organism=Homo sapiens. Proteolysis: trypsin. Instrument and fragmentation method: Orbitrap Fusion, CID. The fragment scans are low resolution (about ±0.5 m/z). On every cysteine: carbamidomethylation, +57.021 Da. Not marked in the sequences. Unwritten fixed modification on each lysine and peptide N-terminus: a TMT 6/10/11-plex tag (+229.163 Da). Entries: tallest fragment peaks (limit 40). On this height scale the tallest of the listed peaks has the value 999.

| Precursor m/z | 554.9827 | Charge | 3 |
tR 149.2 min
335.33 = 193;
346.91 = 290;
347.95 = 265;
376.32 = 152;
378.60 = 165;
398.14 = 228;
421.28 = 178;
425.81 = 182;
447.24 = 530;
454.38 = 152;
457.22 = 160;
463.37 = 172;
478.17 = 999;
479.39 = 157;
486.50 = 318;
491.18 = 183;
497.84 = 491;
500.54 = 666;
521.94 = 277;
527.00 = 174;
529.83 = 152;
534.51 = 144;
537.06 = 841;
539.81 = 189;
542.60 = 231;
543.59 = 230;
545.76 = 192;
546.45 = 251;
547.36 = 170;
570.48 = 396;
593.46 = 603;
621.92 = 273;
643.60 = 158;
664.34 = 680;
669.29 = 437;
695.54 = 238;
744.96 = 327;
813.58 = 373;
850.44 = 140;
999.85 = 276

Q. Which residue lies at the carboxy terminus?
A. R = arginine.

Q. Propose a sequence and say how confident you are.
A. NLLVSGWWGFVR
Match probability: 99%

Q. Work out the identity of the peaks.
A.
421.28,y3
425.81,y6²⁺
454.38,y7²⁺
457.22,b2
478.17,y4
497.84,y8²⁺
500.54,b7²⁺
570.48,b3
593.46,b8²⁺
621.92,b9²⁺
664.34,y5
669.29,b4
695.54,b10²⁺
744.96,b11²⁺
813.58,b6
850.44,y6

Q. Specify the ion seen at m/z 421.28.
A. The peak at m/z 421.28 is y3: the last 3 residues (FVR), charge 1+.

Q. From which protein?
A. Delta(14)-sterol reductase LBR (LBR, Q14739), residues 533 to 544.

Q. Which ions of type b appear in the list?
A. b2, b3, b4, b6, b7, b8, b9, b10 and b11.